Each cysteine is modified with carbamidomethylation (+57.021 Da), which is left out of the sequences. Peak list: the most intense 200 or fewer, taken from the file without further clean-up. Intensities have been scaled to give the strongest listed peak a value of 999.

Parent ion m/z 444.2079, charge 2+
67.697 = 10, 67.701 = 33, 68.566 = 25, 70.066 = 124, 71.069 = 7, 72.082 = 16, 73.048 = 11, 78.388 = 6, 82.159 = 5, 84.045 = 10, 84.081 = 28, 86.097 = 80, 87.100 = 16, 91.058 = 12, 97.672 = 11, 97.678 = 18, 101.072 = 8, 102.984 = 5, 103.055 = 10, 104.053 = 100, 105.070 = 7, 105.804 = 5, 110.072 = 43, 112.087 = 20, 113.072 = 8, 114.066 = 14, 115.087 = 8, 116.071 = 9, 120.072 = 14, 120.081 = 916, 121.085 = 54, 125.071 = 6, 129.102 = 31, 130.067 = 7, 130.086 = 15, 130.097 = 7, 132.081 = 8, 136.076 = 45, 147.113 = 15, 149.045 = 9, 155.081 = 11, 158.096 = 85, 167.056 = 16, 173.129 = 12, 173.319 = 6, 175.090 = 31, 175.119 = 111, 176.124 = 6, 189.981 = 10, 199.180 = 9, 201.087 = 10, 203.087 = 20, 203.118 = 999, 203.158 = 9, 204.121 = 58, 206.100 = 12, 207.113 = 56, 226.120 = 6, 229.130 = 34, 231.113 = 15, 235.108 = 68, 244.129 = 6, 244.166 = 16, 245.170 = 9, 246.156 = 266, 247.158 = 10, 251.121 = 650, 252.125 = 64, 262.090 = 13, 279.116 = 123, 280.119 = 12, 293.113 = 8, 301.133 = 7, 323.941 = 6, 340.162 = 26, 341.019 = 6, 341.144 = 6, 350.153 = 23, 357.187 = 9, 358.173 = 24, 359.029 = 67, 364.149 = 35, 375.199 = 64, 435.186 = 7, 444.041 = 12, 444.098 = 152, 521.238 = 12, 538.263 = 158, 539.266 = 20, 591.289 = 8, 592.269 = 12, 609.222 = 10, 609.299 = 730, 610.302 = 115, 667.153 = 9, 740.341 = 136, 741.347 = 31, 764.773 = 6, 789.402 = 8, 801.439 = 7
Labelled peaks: {"175.119": "y1", "246.156": "y2", "375.199": "y3", "538.263": "y4", "609.299": "y5", "740.341": "y6", "279.116": "b2", "350.153": "b3", "229.130": "y2-17", "357.187": "y3-18", "358.173": "y3-17", "521.238": "y4-17", "591.289": "y5-18", "592.269": "y5-17", "251.121": "a2", "175.090": "int(MA-28)", "201.087": "int(EA)", "203.087": "int(MA)", "207.113": "int(AY-28)", "235.108": "int(AY)", "293.113": "int(YE)", "364.149": "int(AYE)", "435.186": "int(AYEA)", "84.045": "immonium E-18", "104.053": "immonium M", "112.087": "immonium R-17", "120.081": "immonium F", "136.076": "immonium Y", "121.085": "immonium F+i", "176.124": "y1+i", "247.158": "y2+i", "252.125": "a2+i", "280.119": "b2+i", "539.266": "y4+i", "610.302": "y5+i", "741.347": "y6+i"}
Sequence: FMAYEAR (prob. 0.99)
Formula: C40H58N10O11S | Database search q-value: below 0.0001 | Protein: Uncharacterized protein (LtaPh_2316300, A0A640KGG8) | Protein's organism: Leishmania tarentolae | Precursor neutral mass: 886.401 Da

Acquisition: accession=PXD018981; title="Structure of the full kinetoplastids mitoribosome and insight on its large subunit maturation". The study's record names Leishmania tarentolae and Trypanosoma cruzi cruzi. Digested with trypsin. Instrument: Q Exactive, HCD.